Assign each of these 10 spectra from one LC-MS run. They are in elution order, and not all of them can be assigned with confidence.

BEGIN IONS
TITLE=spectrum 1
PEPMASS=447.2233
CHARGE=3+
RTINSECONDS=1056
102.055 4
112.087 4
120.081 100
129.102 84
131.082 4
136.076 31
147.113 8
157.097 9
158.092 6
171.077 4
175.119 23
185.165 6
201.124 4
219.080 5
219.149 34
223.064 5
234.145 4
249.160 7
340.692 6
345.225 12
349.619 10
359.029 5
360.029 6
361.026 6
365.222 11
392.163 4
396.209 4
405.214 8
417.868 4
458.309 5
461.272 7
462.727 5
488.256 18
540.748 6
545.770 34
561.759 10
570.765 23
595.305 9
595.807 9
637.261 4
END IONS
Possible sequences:
  AKSEDELALGLR with a calcium ion in place of two protons (+37.947 Da) (unlocalised) (fairly confident)
Measured neutral mass: 1338.648 Da
Annotation: imm. E = 102.055, imm. R-NH3 = 112.087, y1-NH3 = 158.092, y1 = 175.119, y3 = 345.225, b6^2 = 349.619, y4 = 458.309, y8^2 = 462.727, y10-H2O^2 = 561.759, y10^2 = 570.765

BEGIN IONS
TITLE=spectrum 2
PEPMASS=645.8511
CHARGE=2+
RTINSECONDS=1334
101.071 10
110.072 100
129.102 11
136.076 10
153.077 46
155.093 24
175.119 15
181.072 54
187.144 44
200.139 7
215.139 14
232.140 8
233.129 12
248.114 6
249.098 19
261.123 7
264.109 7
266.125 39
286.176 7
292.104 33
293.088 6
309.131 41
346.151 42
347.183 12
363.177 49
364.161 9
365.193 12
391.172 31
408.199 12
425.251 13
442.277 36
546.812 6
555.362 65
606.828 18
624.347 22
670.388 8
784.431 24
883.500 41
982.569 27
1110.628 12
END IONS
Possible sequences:
  (+43.01)-HQVVNDLPLGR (fairly confident)
Intensity explained: 61%
Bond coverage: 9 of 10
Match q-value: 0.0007
Species: Vibrio anguillarum
Measured neutral mass: 1289.688 Da
Order taken from the database: P8-L9
Annotation: imm. Q = 101.071, imm. H = 110.072, a1 = 153.077, y1 = 175.119, b1 = 181.072, y2 = 232.140, b2-NH3 = 292.104, b2 = 309.131, b3-NH3 = 391.172, b3 = 408.199, y4-NH3 = 425.251, y4 = 442.277, y10-H2O^2 = 546.812, y5 = 555.362, y6 = 670.388, y7 = 784.431, y8 = 883.500, y9 = 982.569, y10 = 1110.628

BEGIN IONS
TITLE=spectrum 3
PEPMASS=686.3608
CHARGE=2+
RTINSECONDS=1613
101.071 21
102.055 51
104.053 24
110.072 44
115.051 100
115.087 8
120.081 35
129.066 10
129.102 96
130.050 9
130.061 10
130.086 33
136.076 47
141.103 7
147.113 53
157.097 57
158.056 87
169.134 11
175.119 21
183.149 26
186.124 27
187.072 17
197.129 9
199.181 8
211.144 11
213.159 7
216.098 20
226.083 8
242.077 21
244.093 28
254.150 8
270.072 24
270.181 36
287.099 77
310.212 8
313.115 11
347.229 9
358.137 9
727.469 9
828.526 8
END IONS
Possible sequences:
  (+43.01)-NEAGETPVLATVK (leaning)
Measured neutral mass: 1370.707 Da
Annotation: imm. E = 102.055, y1-H2O = 129.102, a1 = 130.061, y1-NH3 = 130.086, y1 = 147.113, b1 = 158.056, b2-NH3 = 270.072, b2 = 287.099, internal PVL = 310.212, y3 = 347.229, b3 = 358.137, y7 = 727.469, y8 = 828.526

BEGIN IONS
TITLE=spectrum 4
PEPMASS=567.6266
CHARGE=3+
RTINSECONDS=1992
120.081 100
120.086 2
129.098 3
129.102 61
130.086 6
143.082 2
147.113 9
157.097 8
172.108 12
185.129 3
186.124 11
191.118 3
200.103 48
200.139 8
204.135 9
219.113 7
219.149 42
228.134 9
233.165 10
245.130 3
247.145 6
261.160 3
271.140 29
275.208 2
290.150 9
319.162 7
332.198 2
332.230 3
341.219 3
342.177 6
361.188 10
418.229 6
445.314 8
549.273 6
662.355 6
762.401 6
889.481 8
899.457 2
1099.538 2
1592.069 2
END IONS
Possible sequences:
  (+43.01)-GVAAFLAEHSDDLGKK (fairly confident)
Intensity explained: 72%
Bond coverage: 10 of 15
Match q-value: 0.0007
Species: Vibrio anguillarum
Measured neutral mass: 1699.858 Da
Order taken from the database: G1-V2, F5-L6, A7-E8, S10-D12
Annotation: imm. F = 120.081, y1-H2O = 129.102, y1-NH3 = 130.086, internal AA = 143.082, y1 = 147.113, a2 = 172.108, internal LA = 185.129, internal GK = 186.124, internal AF-CO = 191.118, b2 = 200.103, internal AF = 219.113, internal FL-CO = 233.165, internal FL = 261.160, b3 = 271.140, y2 = 275.208, internal AAF = 290.150, internal AFL = 332.198, y3 = 332.230, b4 = 342.177, y4 = 445.314, y7 = 762.401, y8 = 899.457, y10 = 1099.538

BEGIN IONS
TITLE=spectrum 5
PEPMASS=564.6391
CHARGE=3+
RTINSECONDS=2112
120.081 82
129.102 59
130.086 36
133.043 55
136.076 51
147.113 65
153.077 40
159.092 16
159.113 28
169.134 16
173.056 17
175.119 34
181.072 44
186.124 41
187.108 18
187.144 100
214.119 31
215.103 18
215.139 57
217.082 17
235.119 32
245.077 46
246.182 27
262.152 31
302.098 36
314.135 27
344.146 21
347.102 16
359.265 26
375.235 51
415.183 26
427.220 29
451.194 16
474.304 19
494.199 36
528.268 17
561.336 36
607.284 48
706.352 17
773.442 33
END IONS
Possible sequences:
  (+43.01)-HPSEIVNVGDEILVK (fairly confident)
Intensity explained: 39%
Bond coverage: 8 of 14
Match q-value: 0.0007
Species: Vibrio anguillarum
Measured neutral mass: 1690.895 Da
Order taken from the database: P2-E4, N7-V8, G9-I12
Annotation: y1-H2O = 129.102, y1-NH3 = 130.086, y1 = 147.113, a1 = 153.077, b1 = 181.072, y2 = 246.182, internal GDE = 302.098, internal PSE = 314.135, y3 = 359.265, internal GDEI = 415.183, internal PSEI = 427.220, b4 = 494.199, b5 = 607.284, b6 = 706.352, y7 = 773.442

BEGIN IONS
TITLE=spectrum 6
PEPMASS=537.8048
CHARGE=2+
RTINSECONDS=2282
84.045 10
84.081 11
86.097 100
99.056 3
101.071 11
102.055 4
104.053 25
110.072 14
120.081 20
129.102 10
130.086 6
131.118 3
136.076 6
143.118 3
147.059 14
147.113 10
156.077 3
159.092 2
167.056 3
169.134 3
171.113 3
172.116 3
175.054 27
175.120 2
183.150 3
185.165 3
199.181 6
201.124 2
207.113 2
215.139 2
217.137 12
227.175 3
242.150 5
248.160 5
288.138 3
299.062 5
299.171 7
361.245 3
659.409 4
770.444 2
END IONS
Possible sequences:
  (+43.01)-MIQGIQITK (fairly confident)
Intensity explained: 72%
Bond coverage: 6 of 8
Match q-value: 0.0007
Species: Vibrio anguillarum
Measured neutral mass: 1073.595 Da
Order taken from the database: G4-Q6
Annotation: imm. Q-NH3 = 84.045, imm. K-NH3 = 84.081, imm. L/I = 86.097, imm. Q = 101.071, imm. M = 104.053, y1-H2O = 129.102, y1-NH3 = 130.086, internal GI-CO = 143.118, a1 = 147.059, y1 = 147.113, internal GI = 171.113, b1 = 175.054, internal IT = 215.139, internal IQ = 242.150, y2 = 248.160, b2 = 288.138, internal IQG = 299.171, y3 = 361.245, y6 = 659.409, y7-NH3 = 770.444

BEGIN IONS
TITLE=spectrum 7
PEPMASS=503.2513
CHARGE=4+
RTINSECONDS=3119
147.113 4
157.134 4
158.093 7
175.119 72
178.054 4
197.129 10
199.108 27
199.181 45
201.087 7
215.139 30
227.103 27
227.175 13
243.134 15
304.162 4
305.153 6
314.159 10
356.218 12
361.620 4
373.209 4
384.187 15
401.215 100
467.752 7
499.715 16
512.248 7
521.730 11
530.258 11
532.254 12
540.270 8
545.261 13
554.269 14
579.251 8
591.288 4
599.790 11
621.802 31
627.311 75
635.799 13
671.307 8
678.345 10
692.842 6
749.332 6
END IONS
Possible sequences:
  IIELAEALDTYIPEPER + a calcium ion in place of two protons (+37.947 Da) (site open) (fairly confident)
Species: Vibrio anguillarum
Measured neutral mass: 2008.976 Da
Annotation: y1-NH3 = 158.093, y1 = 175.119, internal PE-CO = 199.108, a2 = 199.181, internal AE = 201.087, internal IE-CO = 215.139, internal PE = 227.103, b2 = 227.175, internal IE = 243.134, y2 = 304.162, y5-H2O^2 = 305.153, y5^2 = 314.159, b3 = 356.218, y3-NH3 = 384.187, y3 = 401.215, y4-H2O = 512.248, y4 = 530.258, y5 = 627.311, y11^2 = 671.307

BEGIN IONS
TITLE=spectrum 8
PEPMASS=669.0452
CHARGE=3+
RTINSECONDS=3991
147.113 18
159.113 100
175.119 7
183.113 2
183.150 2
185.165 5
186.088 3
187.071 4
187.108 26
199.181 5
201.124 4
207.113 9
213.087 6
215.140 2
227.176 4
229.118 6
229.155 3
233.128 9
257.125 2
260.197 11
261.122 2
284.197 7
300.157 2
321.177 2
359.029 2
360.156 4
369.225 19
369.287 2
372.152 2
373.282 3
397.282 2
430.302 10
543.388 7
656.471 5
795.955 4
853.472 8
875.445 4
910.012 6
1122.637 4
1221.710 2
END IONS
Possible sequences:
  SVIDAGQLVSDEIILGLIK with a sodium ion in place of a proton (+21.982 Da); the site is not settled (fairly confident)
Species: Vibrio anguillarum
Measured neutral mass: 2004.114 Da
Annotation: y1 = 147.113, a2 = 159.113, internal GQ = 186.088, internal DA = 187.071, b2 = 187.108, internal II-CO = 199.181, internal ID-CO = 201.124, internal II = 227.176, internal ID = 229.118, internal AGQ = 257.125, y2 = 260.197, internal ILG = 284.197, internal IDA = 300.157, internal DAGQ = 372.152, y3 = 373.282, internal IILG = 397.282, y4 = 430.302, y5 = 543.388, y6 = 656.471, y15^2 = 795.955, y16^2 = 853.472, y17^2 = 910.012, y10 = 1122.637, y11 = 1221.710

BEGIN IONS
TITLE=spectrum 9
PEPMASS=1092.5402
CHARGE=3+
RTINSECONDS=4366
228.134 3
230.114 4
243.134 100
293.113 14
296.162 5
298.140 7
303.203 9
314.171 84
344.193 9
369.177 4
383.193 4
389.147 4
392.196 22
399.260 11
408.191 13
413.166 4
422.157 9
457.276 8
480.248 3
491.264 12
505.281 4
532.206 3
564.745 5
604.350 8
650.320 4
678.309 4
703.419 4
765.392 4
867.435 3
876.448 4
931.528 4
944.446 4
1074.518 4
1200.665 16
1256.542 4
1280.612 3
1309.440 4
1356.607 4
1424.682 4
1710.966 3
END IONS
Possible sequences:
  APEADLSEWEQVIYEEANPTAEVVIGMVGK via the M+1 peak (fairly confident)
Intensity explained: 16%
Bond coverage: 9 of 29
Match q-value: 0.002
Species: Vibrio anguillarum
Measured neutral mass: 3274.599 Da (M+1 peak)
Order taken from the database: A1-E3, D5-Q11, V12-N18, P19-A21, E22-V23, G26-M27, V28-K30
Annotation: b3 = 298.140, y3 = 303.203, b4 = 369.177, y5 = 491.264, y6 = 604.350, y7 = 703.419, y9 = 931.528, y12 = 1200.665, b11 = 1256.542

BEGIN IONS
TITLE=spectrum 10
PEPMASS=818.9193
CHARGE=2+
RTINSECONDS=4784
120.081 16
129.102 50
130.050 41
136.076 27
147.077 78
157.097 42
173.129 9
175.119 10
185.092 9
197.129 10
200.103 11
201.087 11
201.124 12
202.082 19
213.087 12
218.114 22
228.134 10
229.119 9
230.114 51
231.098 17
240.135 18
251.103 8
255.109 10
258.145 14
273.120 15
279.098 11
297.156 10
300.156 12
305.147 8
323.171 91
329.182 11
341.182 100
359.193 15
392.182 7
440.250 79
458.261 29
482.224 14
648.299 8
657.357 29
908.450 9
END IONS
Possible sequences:
  (+43.01)-ITTVQAAIDYVNSAQ (fairly confident)
Intensity explained: 73%
Bond coverage: 8 of 14
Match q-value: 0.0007
Species: Vibrio anguillarum
Measured neutral mass: 1635.824 Da
Order taken from the database: Q5-A6, A7-N12
Annotation: a1 = 129.102, y1-NH3 = 130.050, imm. Y = 136.076, y1 = 147.077, b1 = 157.097, internal TV-CO = 173.129, y2-H2O = 200.103, y2-NH3 = 201.087, internal TV = 201.124, internal NS = 202.082, y2 = 218.114, internal VQ = 228.134, internal ID = 229.119, b2-H2O = 240.135, internal DY-CO = 251.103, internal NSA-H2O = 255.109, b2 = 258.145, internal NSA = 273.120, internal DY = 279.098, internal AID = 300.156, y3 = 305.147, internal TVQ = 329.182, b3-H2O = 341.182, b3 = 359.193, internal IDY = 392.182, b4-H2O = 440.250, b4 = 458.261, b6 = 657.357

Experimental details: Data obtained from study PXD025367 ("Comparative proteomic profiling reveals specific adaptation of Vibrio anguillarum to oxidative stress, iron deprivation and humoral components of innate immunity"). Sample organism: Vibrio anguillarum. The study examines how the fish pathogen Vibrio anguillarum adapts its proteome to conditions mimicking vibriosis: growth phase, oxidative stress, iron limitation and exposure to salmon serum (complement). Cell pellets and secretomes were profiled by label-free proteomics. Enzyme used for proteolysis: trypsin. How were the spectra acquired? On Q Exactive, using HCD.